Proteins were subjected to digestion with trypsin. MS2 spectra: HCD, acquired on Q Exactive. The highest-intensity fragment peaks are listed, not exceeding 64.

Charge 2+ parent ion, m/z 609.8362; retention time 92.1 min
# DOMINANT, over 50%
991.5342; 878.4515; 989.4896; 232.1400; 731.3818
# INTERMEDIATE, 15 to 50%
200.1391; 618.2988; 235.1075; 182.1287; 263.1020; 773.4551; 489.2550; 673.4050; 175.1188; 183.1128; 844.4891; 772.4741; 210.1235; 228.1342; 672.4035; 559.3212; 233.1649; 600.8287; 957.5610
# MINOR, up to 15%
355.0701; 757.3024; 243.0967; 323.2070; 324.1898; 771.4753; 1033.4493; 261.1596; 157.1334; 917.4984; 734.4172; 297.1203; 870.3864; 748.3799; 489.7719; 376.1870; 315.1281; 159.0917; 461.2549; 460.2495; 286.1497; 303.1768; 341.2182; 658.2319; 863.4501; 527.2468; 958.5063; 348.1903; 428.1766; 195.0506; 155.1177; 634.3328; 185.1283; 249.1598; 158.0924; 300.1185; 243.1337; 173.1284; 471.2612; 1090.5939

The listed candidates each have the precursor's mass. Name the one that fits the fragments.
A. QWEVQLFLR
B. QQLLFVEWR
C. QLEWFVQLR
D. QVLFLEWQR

D, peptide QVLFLEWQR. The counts of b and y ions that match are 2 for A, 2 for B, 3 for C and 10 for D.

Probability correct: 99%
Marked peaks: 158.0924 (y1-NH3); 159.0917 (immonium W); 175.1188 (y1); 200.1391 (a2); 210.1235 (b2-H2O); 228.1342 (b2); 233.1649 (internal-LF-CO); 243.1337 (internal-LE); 261.1596 (internal-LF); 286.1497 (y2-NH3); 303.1768 (y2); 323.2070 (b3-H2O); 324.1898 (b3-NH3); 341.2182 (b3); 471.2612 (b4-NH3); 489.2550 (y3); 600.8287 (precursor-H2O^2); 618.2988 (y4); 731.3818 (y5); 878.4515 (y6); 991.5342 (y7); 1090.5939 (y8)